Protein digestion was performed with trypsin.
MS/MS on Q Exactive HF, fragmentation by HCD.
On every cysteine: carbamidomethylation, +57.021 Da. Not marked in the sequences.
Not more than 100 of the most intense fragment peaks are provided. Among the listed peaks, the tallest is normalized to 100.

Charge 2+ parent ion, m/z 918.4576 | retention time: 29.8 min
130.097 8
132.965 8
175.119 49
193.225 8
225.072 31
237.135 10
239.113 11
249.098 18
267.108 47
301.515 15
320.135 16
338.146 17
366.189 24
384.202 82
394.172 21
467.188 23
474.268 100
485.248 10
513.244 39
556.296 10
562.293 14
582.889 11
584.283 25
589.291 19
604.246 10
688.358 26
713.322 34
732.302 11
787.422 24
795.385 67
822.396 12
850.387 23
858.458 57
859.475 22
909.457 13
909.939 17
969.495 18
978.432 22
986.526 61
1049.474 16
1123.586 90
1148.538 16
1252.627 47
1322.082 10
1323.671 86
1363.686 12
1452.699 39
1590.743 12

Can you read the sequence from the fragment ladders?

The precursor's neutral mass is 1834.901 Da, given m/z 918.4576 and charge 2+.

y-ion series, C-terminus onward, starting at 19.018 (water plus a proton):
y1 175.119: +156.101 = R
y ion 474.268: +299.149 = tentatively L/I + W, order unknown
y ion 589.291: +115.023 = D
y ion 688.358: +99.067 = V
y ion 787.422: +99.064 = V
y ion 858.458: +71.036 = A
y ion 986.526: +128.068 = Q
y ion 1123.586: +137.060 = H
y ion 1252.627: +129.041 = E
y ion 1323.671: +71.044 = A
y ion 1452.699: +129.028 = E
Last y -> MH+ (whole peptide): 383.21 = an open gap

Take a proton (1.007) as the start and read the b series from the N-terminus:
b ion 384.202: +383.195 = an open gap
b ion 513.244: +129.042 = E
b ion 584.283: +71.039 = A
b ion 713.322: +129.039 = E
b ion 850.387: +137.065 = H
b ion 978.432: +128.045 = Q
b ion 1049.474: +71.042 = A
b ion 1148.538: +99.064 = V

Sequence with mass gaps: [383.195 Da]EAEHQAVVD[299.149 Da]R.

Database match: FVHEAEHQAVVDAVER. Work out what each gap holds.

Gap 383.195 -> FVH (383.196)
Gap 299.149 -> AVE (299.148)
The peptide's calculated mass is 1834.896 Da.

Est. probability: 0.99
Peak labels: y1 at 175.119, int VH at 237.135, int HE-28 at 239.113, int HE-18 at 249.098, int HE at 267.108, int HEA-18 at 320.135, int HEA at 338.146, b3-18 at 366.189, b3 at 384.202, int HEAE at 467.188, y4 at 474.268, y9-17^2 at 485.248, b4 at 513.244, y10^2 at 562.293, b5 at 584.283, y5 at 589.291, y6 at 688.358, b6 at 713.322, y7 at 787.422, y14^2 at 795.385, b15-18^2 at 822.396, b7 at 850.387, y8 at 858.458, prec-18^2 at 909.457, prec-17^2 at 909.939, y9-17 at 969.495, b8 at 978.432, y9 at 986.526, b9 at 1049.474, y10 at 1123.586, b10 at 1148.538, y11 at 1252.627, y12 at 1323.671, y13 at 1452.699